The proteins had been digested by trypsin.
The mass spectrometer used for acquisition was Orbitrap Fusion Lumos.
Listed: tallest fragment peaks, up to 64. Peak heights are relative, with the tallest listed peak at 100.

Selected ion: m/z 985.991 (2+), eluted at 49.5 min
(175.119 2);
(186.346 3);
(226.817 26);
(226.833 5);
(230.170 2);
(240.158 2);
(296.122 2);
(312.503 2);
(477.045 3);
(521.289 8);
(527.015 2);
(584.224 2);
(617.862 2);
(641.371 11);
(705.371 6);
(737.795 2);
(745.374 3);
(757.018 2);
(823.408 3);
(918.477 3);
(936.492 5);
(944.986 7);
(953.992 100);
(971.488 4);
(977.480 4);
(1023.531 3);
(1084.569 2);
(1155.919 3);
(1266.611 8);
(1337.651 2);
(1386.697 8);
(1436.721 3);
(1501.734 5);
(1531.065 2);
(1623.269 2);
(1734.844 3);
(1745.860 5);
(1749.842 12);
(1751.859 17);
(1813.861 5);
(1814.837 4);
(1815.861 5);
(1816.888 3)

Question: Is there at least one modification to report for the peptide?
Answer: Yes, record a TMTpro tag on the N-terminus and oxidation on M13.

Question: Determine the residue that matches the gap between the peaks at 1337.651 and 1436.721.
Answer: Gap 99.070: valine (V), residue mass 99.068.

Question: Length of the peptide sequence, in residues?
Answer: 15 residues long.

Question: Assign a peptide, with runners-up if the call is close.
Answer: [+304.2071]-TDSTNLSQDAVNM[+15.9949]VR [firm, 99%]

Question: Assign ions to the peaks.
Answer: {"parent-CH4SO++": 953.992, "y6-CH4SO": 641.371, "b2": 521.289, "y13-CH4SO": 1386.697, "b9": 1266.611, "y6": 705.371, "b6": 936.492, "parent-NH3++": 977.480, "y9-CH4SO": 971.488, "b11": 1436.721, "b6-H2O": 918.477, "b7": 1023.531, "b5": 823.408, "b10": 1337.651, "y10-CH4SO": 1084.569, "y1": 175.119}

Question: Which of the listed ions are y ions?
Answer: y1 and y6.

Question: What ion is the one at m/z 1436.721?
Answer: For m/z 1436.721, the assignment is b11: the first 11 residues (TDSTNLSQDAV), charge 1+.

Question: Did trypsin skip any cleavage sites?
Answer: It has none.

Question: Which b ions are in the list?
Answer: b2, b5, b6, b7, b9, b10 and b11.